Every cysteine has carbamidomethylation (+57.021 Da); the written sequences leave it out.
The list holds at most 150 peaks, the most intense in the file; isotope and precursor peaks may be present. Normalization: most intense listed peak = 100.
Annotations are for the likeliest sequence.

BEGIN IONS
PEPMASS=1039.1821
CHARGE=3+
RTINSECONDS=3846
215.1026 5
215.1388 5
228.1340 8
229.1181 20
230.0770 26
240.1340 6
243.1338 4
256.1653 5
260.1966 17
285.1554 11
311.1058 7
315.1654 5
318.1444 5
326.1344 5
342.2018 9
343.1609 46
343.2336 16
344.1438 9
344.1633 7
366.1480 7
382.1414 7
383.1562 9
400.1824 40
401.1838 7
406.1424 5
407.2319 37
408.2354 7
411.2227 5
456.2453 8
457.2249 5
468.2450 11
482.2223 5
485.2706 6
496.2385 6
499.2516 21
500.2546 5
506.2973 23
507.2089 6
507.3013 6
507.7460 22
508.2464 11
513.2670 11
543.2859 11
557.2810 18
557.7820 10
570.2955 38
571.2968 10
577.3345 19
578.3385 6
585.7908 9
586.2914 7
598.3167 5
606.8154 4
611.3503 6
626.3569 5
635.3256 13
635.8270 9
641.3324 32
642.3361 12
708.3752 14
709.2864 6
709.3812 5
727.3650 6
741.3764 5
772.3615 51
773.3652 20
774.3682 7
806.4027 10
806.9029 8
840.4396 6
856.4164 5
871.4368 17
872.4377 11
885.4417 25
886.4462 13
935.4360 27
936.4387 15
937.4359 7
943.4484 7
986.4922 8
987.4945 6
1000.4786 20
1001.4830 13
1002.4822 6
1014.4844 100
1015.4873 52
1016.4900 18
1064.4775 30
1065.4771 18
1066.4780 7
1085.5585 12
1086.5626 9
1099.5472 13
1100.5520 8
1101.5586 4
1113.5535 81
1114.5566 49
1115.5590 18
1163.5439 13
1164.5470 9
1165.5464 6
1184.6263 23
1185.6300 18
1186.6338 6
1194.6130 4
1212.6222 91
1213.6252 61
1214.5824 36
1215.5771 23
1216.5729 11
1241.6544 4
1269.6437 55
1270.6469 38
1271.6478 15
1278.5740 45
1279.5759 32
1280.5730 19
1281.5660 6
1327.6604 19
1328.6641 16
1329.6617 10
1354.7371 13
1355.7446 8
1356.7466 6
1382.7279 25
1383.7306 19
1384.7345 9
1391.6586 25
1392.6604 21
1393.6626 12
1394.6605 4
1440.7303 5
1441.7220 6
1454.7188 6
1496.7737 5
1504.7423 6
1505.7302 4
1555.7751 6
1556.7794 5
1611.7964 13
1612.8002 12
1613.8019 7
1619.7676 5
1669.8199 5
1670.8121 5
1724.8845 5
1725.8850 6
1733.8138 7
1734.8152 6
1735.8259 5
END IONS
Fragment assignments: internal DV at 215.1026, internal IE-CO at 215.1388, internal IN at 228.1340, internal VE at 229.1181, internal ND at 230.0770, b3-H2O at 240.1340, internal IE at 243.1338, internal VVG at 256.1653, y2 at 260.1966, internal GIN at 285.1554, internal YM[Oxidation] at 311.1058, internal DVE-H2O at 326.1344, internal IEV at 342.2018, internal NDI at 343.1609, y3-CH4SO at 343.2336, internal DVE at 344.1438, internal NDI isotope at 344.1633, internal YMA at 366.1480, internal AYM[Oxidation] at 382.1414, internal GIND at 400.1824, internal GIND isotope at 401.1838, y3 at 407.2319, y3 isotope at 408.2354, internal INDL at 456.2453, y4-CH4SO at 506.2973, internal DVEY at 507.2089, y4-CH4SO isotope at 507.3013, b9²⁺ at 507.7460, b9²⁺ isotope at 508.2464, b5 at 543.2859, b10²⁺ at 557.2810, b10²⁺ isotope at 557.7820, y4 at 570.2955, y4 isotope at 571.2968, y5-CH4SO at 577.3345, y5-CH4SO isotope at 578.3385, b11²⁺ at 606.8154, b12²⁺ at 635.3256, b12²⁺ isotope at 635.8270, y5 at 641.3324, y5 isotope at 642.3361, y6-CH4SO at 708.3752, y6-CH4SO isotope at 709.3812, b7 at 772.3615, b7 isotope at 773.3652, b7 2nd isotope at 774.3682, b15²⁺ at 806.4027, b15²⁺ isotope at 806.9029, y7-CH4SO at 871.4368, y7-CH4SO isotope at 872.4377, b8 at 885.4417, b8 isotope at 886.4462, y7 at 935.4360, y7 isotope at 936.4387, y7 2nd isotope at 937.4359, y16-H2O²⁺ at 943.4484, a9 at 986.4922, a9 isotope at 987.4945, y8-CH4SO at 1000.4786, y8-CH4SO isotope at 1001.4830, y8-CH4SO 2nd isotope at 1002.4822, b9 at 1014.4844, b9 isotope at 1015.4873, b9 2nd isotope at 1016.4900, y8 at 1064.4775, y8 isotope at 1065.4771, y8 2nd isotope at 1066.4780, a10 at 1085.5585, a10 isotope at 1086.5626, y9-CH4SO at 1099.5472, y9-CH4SO isotope at 1100.5520, y9-CH4SO 2nd isotope at 1101.5586, b10 at 1113.5535, b10 isotope at 1114.5566, b10 2nd isotope at 1115.5590, y9 at 1163.5439, y9 isotope at 1164.5470, y9 2nd isotope at 1165.5464, a11 at 1184.6263, a11 isotope at 1185.6300, a11 2nd isotope at 1186.6338, b11-H2O at 1194.6130, b11 at 1212.6222, b11 isotope at 1213.6252, y10-CH4SO at 1214.5824, y10-CH4SO isotope at 1215.5771, y10-CH4SO 2nd isotope at 1216.5729, a12 at 1241.6544, b12 at 1269.6437, b12 isotope at 1270.6469, b12 2nd isotope at 1271.6478, y10 at 1278.5740, y10 isotope at 1279.5759, y10 2nd isotope at 1280.5730, y10 3rd isotope at 1281.5660, y11-CH4SO at 1327.6604, y11-CH4SO isotope at 1328.6641, y11-CH4SO 2nd isotope at 1329.6617, a13 at 1354.7371, a13 isotope at 1355.7446, a13 2nd isotope at 1356.7466, b13 at 1382.7279, b13 isotope at 1383.7306, b13 2nd isotope at 1384.7345, y11 at 1391.6586, y11 isotope at 1392.6604, y11 2nd isotope at 1393.6626, y11 3rd isotope at 1394.6605, b14 at 1496.7737, y12 at 1504.7423, y13-CH4SO at 1555.7751, y13-CH4SO isotope at 1556.7794, b15 at 1611.7964, b15 isotope at 1612.8002, b15 2nd isotope at 1613.8019, y13 at 1619.7676, y14-CH4SO at 1669.8199, y14-CH4SO isotope at 1670.8121, b16 at 1724.8845, b16 isotope at 1725.8850, y14 at 1733.8138, y14 isotope at 1734.8152, y14 2nd isotope at 1735.8259
Possible sequences:
1. ASVERNDIEVVGINDLIDVEYMAYM[Oxidation]LK: 99%
Modifications: oxidation on M25; Molecular formula: C136H219N33O46S2; Intensity explained: 92%; Backbone bonds with an ion: 19 of 26; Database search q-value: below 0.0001; Protein match: Glyceraldehyde-3-phosphate dehydrogenase (gap, B6ENP0); Protein positions: 20-46; Protein's organism: Aliivibrio salmonicida; Observed mass: 3114.524 Da; Stretches of unproven order: A1-R5, N6-D7, Y21-M22, L26-K27

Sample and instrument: Sample organism: Aliivibrio salmonicida LFI1238. Conditions of this sample: strain: LFI1238; medium: minimal medium with 1% beta-chitin as sole carbon source; time: mid-exponential phase. The proteins had been digested by trypsin. Instrument and fragmentation method: Q Exactive, HCD.